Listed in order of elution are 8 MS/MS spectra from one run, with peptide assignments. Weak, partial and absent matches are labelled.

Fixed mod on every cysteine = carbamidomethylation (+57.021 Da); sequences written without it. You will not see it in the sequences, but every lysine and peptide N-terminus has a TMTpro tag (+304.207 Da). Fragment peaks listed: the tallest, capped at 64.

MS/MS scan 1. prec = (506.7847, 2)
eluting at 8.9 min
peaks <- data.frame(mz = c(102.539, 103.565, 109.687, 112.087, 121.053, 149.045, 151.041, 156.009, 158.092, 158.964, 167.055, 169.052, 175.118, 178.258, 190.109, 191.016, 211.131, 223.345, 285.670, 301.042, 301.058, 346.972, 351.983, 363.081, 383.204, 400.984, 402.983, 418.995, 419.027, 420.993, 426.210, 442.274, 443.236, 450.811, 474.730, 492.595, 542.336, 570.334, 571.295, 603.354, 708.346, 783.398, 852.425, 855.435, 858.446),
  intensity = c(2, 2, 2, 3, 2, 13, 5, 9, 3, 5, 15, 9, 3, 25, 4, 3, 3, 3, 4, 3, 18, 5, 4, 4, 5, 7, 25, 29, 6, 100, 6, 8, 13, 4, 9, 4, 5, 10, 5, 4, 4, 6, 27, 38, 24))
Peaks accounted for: none made
Best hit: no reliable match
Precursor neutral mass: 1011.555 Da

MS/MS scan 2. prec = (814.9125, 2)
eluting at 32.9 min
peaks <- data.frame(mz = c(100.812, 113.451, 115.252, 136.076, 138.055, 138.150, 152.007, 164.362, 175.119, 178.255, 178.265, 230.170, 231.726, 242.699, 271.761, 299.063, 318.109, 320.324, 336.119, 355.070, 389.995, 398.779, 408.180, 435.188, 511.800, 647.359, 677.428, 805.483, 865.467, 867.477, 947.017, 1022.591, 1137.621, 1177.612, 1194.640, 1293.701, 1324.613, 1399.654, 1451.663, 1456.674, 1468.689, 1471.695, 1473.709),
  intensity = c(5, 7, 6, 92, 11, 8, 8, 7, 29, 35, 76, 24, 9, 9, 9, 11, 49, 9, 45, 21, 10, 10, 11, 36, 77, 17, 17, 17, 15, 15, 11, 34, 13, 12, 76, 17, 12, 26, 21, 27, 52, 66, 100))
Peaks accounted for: none made
Best hit: no reliable match
Precursor neutral mass: 1627.810 Da

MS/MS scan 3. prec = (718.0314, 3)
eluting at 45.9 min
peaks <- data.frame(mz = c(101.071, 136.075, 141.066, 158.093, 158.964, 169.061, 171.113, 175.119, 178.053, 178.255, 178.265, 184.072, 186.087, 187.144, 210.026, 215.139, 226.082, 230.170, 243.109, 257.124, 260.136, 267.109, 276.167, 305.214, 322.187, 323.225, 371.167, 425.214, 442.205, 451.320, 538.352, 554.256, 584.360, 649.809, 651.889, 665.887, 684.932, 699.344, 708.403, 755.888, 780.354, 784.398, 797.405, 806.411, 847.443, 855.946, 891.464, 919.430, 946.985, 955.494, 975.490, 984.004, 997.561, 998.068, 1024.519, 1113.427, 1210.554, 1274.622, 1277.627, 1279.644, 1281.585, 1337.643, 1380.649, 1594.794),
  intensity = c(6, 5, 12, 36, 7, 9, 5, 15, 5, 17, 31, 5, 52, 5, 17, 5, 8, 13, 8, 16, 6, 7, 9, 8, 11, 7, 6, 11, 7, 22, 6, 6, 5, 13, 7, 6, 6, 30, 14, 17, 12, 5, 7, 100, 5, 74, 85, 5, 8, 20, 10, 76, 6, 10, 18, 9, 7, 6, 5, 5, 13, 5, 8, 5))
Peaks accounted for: none made
Best hit: none found
Precursor neutral mass: 2151.072 Da

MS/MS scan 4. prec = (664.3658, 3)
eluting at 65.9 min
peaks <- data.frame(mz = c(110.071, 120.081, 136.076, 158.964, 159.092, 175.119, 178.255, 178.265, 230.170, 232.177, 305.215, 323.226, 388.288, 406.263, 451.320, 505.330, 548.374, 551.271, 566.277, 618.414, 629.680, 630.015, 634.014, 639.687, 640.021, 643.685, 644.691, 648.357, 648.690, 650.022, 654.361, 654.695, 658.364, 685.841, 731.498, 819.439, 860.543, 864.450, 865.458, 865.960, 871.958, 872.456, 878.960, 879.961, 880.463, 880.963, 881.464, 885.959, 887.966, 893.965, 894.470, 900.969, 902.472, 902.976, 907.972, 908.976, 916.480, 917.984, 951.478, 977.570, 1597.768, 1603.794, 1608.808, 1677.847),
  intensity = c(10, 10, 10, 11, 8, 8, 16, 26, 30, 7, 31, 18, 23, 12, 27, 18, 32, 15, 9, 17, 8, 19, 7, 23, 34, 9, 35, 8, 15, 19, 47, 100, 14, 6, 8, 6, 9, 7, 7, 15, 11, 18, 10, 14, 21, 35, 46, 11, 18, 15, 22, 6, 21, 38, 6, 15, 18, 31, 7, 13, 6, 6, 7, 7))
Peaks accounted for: none made
Best hit: unassigned
Precursor neutral mass: 1990.076 Da

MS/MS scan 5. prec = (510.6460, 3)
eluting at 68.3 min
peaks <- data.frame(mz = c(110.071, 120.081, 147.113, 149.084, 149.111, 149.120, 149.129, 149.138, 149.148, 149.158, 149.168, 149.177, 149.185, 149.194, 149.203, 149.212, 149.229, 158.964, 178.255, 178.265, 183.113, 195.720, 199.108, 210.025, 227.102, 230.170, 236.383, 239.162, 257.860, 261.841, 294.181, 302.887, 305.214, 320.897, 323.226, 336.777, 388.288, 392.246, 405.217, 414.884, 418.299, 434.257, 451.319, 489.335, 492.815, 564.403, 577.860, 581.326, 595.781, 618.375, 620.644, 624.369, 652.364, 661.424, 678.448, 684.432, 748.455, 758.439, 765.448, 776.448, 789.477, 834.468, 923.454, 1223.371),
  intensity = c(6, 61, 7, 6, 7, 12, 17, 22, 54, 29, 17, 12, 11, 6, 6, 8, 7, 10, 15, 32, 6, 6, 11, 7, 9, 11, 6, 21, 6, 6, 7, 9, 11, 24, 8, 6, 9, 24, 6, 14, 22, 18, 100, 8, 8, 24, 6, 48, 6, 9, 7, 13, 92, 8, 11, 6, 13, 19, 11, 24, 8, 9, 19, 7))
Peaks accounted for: 451.319: y1, 564.403: y2, 678.448: y3, 434.257: b1, 581.326: b2, 652.364: b3, 765.448: b4, 661.424: y3-NH3, 748.455: y4-NH3, 834.468: b5-H2O, 624.369: a3, 120.081: F immonium, 305.214: cleaved tag
Best hit: EFALSNLK
Match confidence: secure
Other candidates: none
Calculated monoisotopic mass: 1528.9110 Da
Error: +3.4 ppm
Intensity explained: 40%
Taxon: Mus musculus
Precursor neutral mass: 1528.916 Da

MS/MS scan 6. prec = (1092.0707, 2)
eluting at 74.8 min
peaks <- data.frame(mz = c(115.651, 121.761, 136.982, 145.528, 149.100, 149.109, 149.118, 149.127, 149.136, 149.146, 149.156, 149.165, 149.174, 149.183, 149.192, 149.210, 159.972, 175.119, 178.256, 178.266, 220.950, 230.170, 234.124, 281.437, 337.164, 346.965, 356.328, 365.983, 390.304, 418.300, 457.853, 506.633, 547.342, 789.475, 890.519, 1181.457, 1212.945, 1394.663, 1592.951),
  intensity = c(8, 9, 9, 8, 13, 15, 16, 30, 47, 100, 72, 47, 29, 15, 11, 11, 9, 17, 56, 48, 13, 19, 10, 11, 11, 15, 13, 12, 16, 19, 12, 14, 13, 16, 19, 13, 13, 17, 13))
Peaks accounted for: 175.119: y1, 1394.663: y12, 418.300: b1, 547.342: b2, 789.475: b4, 890.519: b5, 390.304: a1
Best hit: LEELTLEETSISTEER
Match confidence: favoured
Other candidates: none
Precursor neutral mass: 2182.127 Da

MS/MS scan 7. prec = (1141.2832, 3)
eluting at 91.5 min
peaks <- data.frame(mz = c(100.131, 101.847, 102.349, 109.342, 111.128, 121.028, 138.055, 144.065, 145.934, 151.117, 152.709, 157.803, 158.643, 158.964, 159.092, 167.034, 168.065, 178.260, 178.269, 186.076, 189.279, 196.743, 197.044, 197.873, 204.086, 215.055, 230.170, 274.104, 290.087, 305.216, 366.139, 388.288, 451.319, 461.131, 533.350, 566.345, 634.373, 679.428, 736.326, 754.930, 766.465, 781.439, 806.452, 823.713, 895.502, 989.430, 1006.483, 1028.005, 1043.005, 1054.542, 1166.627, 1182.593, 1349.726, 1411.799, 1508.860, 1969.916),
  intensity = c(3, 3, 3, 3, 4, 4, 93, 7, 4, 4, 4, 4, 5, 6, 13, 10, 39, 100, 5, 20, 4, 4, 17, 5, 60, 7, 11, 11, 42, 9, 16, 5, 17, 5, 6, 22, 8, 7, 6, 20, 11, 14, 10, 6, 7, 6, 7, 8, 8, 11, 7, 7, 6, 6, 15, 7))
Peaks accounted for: 451.319: y1, 1411.799: y8, 1508.860: y9, 754.930: y9++, 781.439: b4, 1054.542: b7, 1182.593: b8, 895.502: y11-H2O++, 159.092: W immonium, 305.216: cleaved tag
Best hit: FESISADQMTLSWLPPKDDGGSK
Match confidence: probable
Other candidates: none
Calculated monoisotopic mass: 3420.8057 Da
Error: +6.4 ppm
Intensity explained: 16%
Taxon: Mus musculus
Precursor neutral mass: 3420.828 Da

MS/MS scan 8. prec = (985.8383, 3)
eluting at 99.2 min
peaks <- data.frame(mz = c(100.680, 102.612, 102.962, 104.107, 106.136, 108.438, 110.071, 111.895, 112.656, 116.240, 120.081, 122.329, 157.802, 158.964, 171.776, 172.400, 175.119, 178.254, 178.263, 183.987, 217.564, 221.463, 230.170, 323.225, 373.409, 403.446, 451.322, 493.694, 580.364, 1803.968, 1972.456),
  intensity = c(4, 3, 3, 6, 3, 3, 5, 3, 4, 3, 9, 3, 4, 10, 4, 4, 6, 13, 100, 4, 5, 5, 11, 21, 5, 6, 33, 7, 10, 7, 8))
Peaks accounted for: none made
Best hit: none found
Precursor neutral mass: 2954.493 Da

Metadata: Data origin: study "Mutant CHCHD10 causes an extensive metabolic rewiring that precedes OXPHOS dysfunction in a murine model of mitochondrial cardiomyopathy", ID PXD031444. Organism(s): Mus musculus. Sample conditions: material: heart. Protease for the digest: trypsin. The instrument was Orbitrap Fusion Lumos, and the fragmentation method was HCD.